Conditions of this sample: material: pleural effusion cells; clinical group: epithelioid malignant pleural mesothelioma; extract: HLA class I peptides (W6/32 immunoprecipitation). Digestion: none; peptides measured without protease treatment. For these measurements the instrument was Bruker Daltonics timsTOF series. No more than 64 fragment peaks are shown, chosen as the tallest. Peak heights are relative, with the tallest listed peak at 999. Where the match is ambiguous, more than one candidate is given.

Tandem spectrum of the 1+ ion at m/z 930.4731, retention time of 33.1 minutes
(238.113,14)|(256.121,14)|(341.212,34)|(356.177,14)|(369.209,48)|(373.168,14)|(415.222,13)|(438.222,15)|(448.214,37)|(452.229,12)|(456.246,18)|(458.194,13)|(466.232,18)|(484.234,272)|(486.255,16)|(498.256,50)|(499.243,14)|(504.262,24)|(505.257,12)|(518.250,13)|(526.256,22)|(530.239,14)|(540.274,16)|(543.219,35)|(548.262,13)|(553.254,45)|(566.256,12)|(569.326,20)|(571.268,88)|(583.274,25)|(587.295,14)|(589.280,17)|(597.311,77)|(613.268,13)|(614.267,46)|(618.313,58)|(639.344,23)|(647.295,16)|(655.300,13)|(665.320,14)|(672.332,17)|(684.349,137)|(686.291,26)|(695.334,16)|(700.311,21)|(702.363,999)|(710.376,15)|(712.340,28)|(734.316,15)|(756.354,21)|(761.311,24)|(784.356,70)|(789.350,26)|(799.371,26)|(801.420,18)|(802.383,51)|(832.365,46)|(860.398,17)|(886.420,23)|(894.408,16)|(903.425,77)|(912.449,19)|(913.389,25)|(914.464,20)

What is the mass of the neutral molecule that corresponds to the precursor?
M = (m/z − 1.00728) × 1 = 929.466 Da.

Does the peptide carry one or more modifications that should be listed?
No, none.

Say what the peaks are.
504.26 -> y(5) | 702.36 -> y(7) +PT | 801.42 -> y(8) +V | 484.23 -> b(5) | 597.31 -> b(6) +L | 712.34 -> b(7) +D | 799.37 -> b(8) +S | 486.26 -> y(5)-H2O | 587.30 -> y(6)-H2O | 684.35 -> y(7)-H2O | 466.23 -> b(5)-H2O | 569.33 -> a(6) | 912.45 -> prec-H2O | 238.11 -> internal-PTG-H2O | 256.12 -> internal-PTG | 369.21 -> internal-PTGL | 373.17 -> internal-GLDS | 571.27 -> internal-PTGLDS | 505.26 -> y(5) isotope

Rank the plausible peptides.
#1 EVPTGLDSI (0.99)

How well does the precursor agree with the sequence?
Against the calculated m/z of 930.4779, the error is -5.1 ppm.